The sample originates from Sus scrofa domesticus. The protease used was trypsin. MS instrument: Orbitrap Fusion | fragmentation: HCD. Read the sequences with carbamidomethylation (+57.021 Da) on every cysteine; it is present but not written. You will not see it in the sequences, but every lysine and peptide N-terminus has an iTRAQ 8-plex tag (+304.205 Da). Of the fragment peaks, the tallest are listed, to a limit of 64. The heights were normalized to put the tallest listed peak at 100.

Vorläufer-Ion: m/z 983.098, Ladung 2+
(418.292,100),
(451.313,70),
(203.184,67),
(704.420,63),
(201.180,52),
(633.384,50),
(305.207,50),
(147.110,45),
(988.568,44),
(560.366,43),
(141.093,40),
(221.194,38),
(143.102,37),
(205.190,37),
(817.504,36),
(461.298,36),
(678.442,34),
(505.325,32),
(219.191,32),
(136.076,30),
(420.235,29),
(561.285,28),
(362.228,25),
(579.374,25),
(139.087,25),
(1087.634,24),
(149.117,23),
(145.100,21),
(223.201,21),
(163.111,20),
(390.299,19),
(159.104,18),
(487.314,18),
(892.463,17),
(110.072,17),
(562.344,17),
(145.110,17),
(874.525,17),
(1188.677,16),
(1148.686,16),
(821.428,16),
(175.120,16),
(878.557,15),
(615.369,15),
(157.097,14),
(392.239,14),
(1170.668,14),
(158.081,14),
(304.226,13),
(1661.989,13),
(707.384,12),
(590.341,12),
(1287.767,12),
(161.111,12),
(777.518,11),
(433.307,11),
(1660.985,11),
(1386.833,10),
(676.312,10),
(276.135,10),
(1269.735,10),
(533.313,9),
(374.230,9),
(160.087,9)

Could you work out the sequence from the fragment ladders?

For precursor m/z 983.098 and charge 2+: neutral mass 1964.181 Da.

y-ion ladder, read starting at the C-terminus, from H2O plus a proton (19.018):
y1 451.313: +432.295 = K(+304.21)
y2 579.374: +128.061 = Q
y3 678.442: +99.068 = V
y5 878.557: +200.115 = a gap (could be L/I + S, or T + V, in either order)
y? 1148.686: +270.129 = a gap (could be N + R, in either order)
What is left from the last y ion to MH+: 816.50 = a gap, left open

b-ion series, N-terminus onward, starting at 1.007 (a proton):
b1 418.292: +417.285 = L/I with the terminal +304.21
b2 505.325: +87.033 = S
b3 633.384: +128.059 = Q
b4 704.420: +71.036 = A
b5 817.504: +113.084 = L/I
b6 874.525: +57.021 = G
b7 988.568: +114.043 = N
b8 1087.634: +99.066 = V
b9 1188.677: +101.043 = T

Joining the ladders at b 1188.677 and y 678.442: 99.08 = V

It matches LSQALGNVTVVQK, which is 1964.188 Da by calculation. Caveat: nothing in these steps tells L from I.

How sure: 0.99
Marked peaks: 390.299: a1; 418.292: b1; 433.307: y1-H2O; 451.313: y1; 487.314: b2-H2O; 505.325: b2; 562.344: y2-NH3; 579.374: y2; 615.369: b3-H2O; 633.384: b3; 678.442: y3; 704.420: b4; 817.504: b5; 874.525: b6; 878.557: y5; 988.568: b7; 1087.634: b8; 1148.686: y8; 1170.668: b9-H2O; 1188.677: b9; 1269.735: b10-H2O